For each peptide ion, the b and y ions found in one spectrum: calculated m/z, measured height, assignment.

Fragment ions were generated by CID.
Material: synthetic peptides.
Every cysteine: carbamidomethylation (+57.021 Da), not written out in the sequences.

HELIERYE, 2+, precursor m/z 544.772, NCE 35
267.109   42 "b2",
311.124   4 "y2",
380.193   11 "b3",
389.714   10 "b6++",
467.225   9 "y3",
471.246   16 "b7++",
476.243   2 "y7++",
493.277   10 "b4",
596.267   21 "y4",
622.320   4 "b5",
709.352   34 "y5",
778.421   2 "b6",
822.436   100 "y6",
951.478   39 "y7"

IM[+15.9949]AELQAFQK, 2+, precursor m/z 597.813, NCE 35
261.127   16 "b2",
275.171   3 "y2",
332.164   7 "b3",
422.240   9 "y3",
461.206   10 "b4",
467.753   1 "y8++",
493.277   14 "y4",
541.271   17 "y9++",
574.291   8 "b5",
621.336   14 "y5",
702.349   6 "b6",
734.420   20 "y6",
773.386   6 "b7",
863.462   18 "y7",
920.455   5 "b8",
934.499   100 "y8",
1048.513   8 "b9",
1081.535   3 "y9"

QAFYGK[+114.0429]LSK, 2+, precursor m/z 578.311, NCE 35
200.103   10 "b2",
234.145   45 "y2",
323.698   2 "y5++",
347.171   59 "b3",
405.229   24 "y6++",
461.743   6 "b7++",
478.764   27 "y7++",
510.235   10 "b4",
514.282   12 "y8++",
567.256   3 "b5",
589.367   13 "y4",
646.388   100 "y5",
809.394   48 "b6",
922.478   6 "b7",
956.520   36 "y7",
1009.510   7 "b8",
1027.557   3 "y8"

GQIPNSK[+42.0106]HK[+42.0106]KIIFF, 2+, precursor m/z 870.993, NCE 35
299.171   5 "b3",
313.155   3 "y2",
426.239   2 "y3",
452.735   2 "b8++",
510.267   2 "b5",
601.836   10 "b10++",
658.378   43 "b11++",
667.418   2 "y5",
673.385   2 "y10++",
714.920   100 "b12++",
721.911   58 "y11++",
767.405   6 "b7",
778.453   13 "y12++",
788.454   97 "b13++",
837.523   7 "y6",
842.483   4 "y13++",
904.464   10 "b8",
974.582   5 "y7",
1074.569   2 "b9",
1144.688   3 "y8",
1202.664   5 "b10",
1231.720   2 "y9",
1315.748   7 "b11",
1345.763   1 "y10",
1428.832   2 "b12",
1442.815   14 "y11"

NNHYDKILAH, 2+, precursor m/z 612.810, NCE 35
227.114   21 "y2",
229.093   4 "b2",
340.198   14 "y3",
348.706   13 "y6++",
366.152   13 "b3",
430.237   10 "y7++",
443.214   3 "b7++",
453.282   10 "y4",
498.767   100 "y8++",
499.756   56 "b8++",
529.215   17 "b4",
535.275   9 "b9++",
555.788   21 "y9++",
581.377   50 "y5",
644.242   27 "b5",
696.404   27 "y6",
772.337   8 "b6",
859.467   51 "y7",
885.421   13 "b7",
996.526   23 "y8",
998.505   37 "b8",
1069.542   95 "b9"

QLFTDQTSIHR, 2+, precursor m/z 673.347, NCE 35
312.178   40 "y2",
389.218   20 "b3",
425.262   20 "y3",
512.294   40 "y4",
552.775   100 "y9++",
605.293   40 "b5",
609.317   40 "y10++",
613.342   40 "y5",
741.400   100 "y6",
856.427   60 "y7",
957.475   60 "y8",
1104.543   100 "y9",
1171.574   20 "b10"

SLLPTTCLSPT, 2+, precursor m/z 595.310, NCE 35
201.123   15 "b2",
217.118   40 "y2",
304.150   22 "y3",
314.207   38 "b3",
411.260   2 "b4",
417.234   4 "y4",
512.308   14 "b5",
577.265   87 "y5",
613.356   24 "b6",
678.313   22 "y6",
773.386   4 "b7",
779.360   2 "y7",
876.413   100 "y8",
886.470   37 "b8",
973.502   72 "b9",
989.497   2 "y9",
1070.555   3 "b10"

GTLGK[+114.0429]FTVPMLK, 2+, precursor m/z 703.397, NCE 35
260.197   4 "y2",
272.160   2 "b3",
329.182   1 "b4",
359.698   2 "b6++",
391.237   3 "y3",
488.290   100 "y4",
508.282   1 "b9++",
539.310   7 "y8++",
567.821   18 "y9++",
571.320   19 "b5",
573.802   3 "b10++",
587.359   13 "y5",
624.363   28 "y10++",
630.344   4 "b11++",
674.886   16 "y11++",
688.406   18 "y6",
718.388   7 "b6",
819.436   8 "b7",
835.475   43 "y7",
918.504   61 "b8",
1015.557   2 "b9",
1077.613   5 "y8",
1134.634   8 "y9",
1146.598   4 "b10",
1259.682   9 "b11"

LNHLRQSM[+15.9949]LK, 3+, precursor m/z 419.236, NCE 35
130.602   1 "y2++",
147.113   2 "y1",
183.100   4 "b3++",
228.134   8 "b2",
260.197   1 "y2",
311.665   1 "y5++",
317.693   5 "b5++",
365.193   8 "b3",
381.722   21 "b6++",
389.716   15 "y6++",
407.232   9 "y3",
446.258   25 "y7++",
478.277   3 "b4",
494.264   2 "y4",
498.756   13 "b8++",
514.787   100 "y8++",
555.298   13 "b9++",
571.809   30 "y9++",
622.323   2 "y5"

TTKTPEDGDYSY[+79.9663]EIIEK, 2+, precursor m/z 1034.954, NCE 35
331.198   8 "b3",
389.239   15 "y3",
432.245   20 "b4",
473.212   2 "b9++",
502.324   11 "y4",
529.298   1 "b5",
620.263   4 "y9++",
631.366   5 "y5",
648.773   2 "y10++",
658.341   9 "b6",
706.287   2 "y11++",
719.774   5 "b12++",
770.808   5 "y12++",
773.368   52 "b7",
819.335   12 "y13++",
830.389   7 "b8",
840.837   3 "b14++",
869.858   18 "y14++",
874.396   4 "y6",
897.380   3 "b15++",
933.906   71 "y15++",
945.416   18 "b9",
961.428   3 "y7",
961.901   12 "b16++",
984.430   12 "y16++",
1124.491   14 "y8",
1239.518   6 "y9",
1296.540   71 "y10",
1411.567   21 "y11",
1438.541   4 "b12",
1540.609   5 "y12",
1567.584   10 "b13",
1637.662   100 "y13",
1680.668   15 "b14",
1738.709   27 "y14",
1793.752   15 "b15",
1922.794   6 "b16"